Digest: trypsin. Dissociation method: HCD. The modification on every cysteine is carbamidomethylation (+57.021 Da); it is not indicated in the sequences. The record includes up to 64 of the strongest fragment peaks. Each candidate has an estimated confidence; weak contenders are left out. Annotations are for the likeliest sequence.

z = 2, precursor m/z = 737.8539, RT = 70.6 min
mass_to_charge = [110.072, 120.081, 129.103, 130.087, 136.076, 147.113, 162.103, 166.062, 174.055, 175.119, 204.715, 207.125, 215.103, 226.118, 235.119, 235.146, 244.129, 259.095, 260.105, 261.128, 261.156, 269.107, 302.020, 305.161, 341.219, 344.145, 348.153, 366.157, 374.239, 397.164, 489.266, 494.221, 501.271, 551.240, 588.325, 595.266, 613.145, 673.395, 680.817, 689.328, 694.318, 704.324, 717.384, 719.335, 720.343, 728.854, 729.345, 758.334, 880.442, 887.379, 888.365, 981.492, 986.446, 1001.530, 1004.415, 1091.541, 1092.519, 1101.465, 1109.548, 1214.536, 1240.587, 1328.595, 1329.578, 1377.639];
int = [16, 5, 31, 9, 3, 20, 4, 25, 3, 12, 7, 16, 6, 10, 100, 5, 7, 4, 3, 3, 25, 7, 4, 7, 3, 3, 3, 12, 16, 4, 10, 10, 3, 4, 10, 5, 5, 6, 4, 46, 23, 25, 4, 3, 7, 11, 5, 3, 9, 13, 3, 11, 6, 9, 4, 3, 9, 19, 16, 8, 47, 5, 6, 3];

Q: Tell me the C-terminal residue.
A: It is lysine (K).

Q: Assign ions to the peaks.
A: 110.072 (imm. H); 129.103 (y1-H2O); 130.087 (y1-NH3); 136.076 (imm. Y); 147.113 (y1); 207.125 (a2); 215.103 (internal-VD); 235.119 (b2); 244.129 (y2-NH3); 260.105 (internal-MQ); 261.156 (y2); 269.107 (internal-HM); 344.145 (internal-EVD); 348.153 (b3-H2O); 366.157 (b3); 374.239 (y3); 397.164 (internal-HMQ); 489.266 (y4); 494.221 (b4); 551.240 (b9++); 595.266 (b5); 680.817 (y11-NH3++); 689.328 (y11++); 717.384 (y6); 728.854 (p-H2O++); 729.345 (p-NH3++); 758.334 (b6); 880.442 (y7); 887.379 (b7); 981.492 (y8); 986.446 (b8); 1091.541 (y9-H2O); 1092.519 (y9-NH3); 1101.465 (b9); 1109.548 (y9); 1214.536 (b10); 1240.587 (y10); 1328.595 (b11); 1377.639 (y11)

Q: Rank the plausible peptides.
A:
1) PHMQTYEVDLNK	0.99

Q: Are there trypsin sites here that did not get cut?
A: No, none.

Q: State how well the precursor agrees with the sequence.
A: The mass error is +0.7 ppm, as the calculated m/z is 737.8534.

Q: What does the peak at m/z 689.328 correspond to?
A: mz=689.328; ion=y11++; description=the last 11 residues (HMQTYEVDLNK), charge 2+

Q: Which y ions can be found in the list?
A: y1, y2, y3, y4, y6, y7, y8, y9, y10 and y11.